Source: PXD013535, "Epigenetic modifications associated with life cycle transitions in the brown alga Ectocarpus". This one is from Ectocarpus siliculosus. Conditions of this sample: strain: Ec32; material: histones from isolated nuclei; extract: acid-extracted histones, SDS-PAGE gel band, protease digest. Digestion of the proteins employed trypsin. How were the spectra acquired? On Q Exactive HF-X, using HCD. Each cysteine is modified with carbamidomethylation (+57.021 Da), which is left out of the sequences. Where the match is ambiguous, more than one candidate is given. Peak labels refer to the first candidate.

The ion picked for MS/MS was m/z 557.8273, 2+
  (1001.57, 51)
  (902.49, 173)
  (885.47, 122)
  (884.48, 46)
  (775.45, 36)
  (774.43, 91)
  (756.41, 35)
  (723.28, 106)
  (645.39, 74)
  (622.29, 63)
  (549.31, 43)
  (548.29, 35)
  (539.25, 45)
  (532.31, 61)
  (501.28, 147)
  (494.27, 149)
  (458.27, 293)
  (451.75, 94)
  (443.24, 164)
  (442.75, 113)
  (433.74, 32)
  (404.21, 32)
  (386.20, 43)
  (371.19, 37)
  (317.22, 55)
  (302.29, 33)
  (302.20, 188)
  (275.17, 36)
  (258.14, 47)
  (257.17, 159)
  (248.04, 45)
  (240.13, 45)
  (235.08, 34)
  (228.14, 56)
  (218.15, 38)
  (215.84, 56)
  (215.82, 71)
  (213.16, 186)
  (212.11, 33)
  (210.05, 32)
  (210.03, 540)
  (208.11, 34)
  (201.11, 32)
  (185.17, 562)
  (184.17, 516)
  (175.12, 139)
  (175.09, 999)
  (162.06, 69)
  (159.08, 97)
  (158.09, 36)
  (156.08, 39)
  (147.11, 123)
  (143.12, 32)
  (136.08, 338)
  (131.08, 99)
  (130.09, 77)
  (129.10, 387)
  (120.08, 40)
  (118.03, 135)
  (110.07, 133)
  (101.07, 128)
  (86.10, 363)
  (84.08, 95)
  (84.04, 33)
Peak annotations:
  147.11 y1
  275.17 y2
  404.21 y3
  532.31 y4
  645.39 y5
  774.43 y6
  902.49 y7
  451.75 y7²⁺
  1001.57 y8
  501.28 y8²⁺
  213.16 b2
  129.10 y1-H2O
  130.09 y1-NH3
  258.14 y2-NH3
  386.20 y3-H2O
  884.48 y7-H2O
  885.47 y7-NH3
  442.75 y7-H2O²⁺
  443.24 y7-NH3²⁺
  185.17 a2
  549.31 prec-NH3²⁺
  371.19 int QEL
  84.04 immonium E-H2O
  84.08 immonium K-NH3
  86.10 immonium L/I
  101.07 immonium Q
Best candidate: IVQELKEQK, probability 0.99
Modified residues: none
Calculated mass: 1113.6394 Da
Explained intensity: 40%
Bond coverage: 8 of 8
Source protein: ATP-dependent Clp protease ATP-binding subunit clpA homolog (clpC, D1J7B8)
Observed mass: 1113.640 Da